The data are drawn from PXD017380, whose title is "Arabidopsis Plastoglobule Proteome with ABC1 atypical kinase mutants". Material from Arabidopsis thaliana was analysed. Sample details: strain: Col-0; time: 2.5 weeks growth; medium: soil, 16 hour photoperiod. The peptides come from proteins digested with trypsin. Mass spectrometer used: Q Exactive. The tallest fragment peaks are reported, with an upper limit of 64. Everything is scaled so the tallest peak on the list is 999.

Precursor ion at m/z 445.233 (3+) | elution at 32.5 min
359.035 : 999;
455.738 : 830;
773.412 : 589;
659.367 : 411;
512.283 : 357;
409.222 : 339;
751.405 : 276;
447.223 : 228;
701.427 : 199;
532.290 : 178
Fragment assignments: 409.22 y3 +SFR, 659.37 y5 +HL, 773.41 y6 +N, 455.74 y7^2 +H, 512.28 y8^2 +I, 447.22 y7-NH3^2
Sequence: YFIHNHLSFR
Confidence in the match: 99%
Modified residues: none; Molecular formula: C64H88N18O14; Calculated mass: 1332.6727 Da; Cleavages seen: 5 of 9; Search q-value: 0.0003; Precursor neutral mass: 1332.677 Da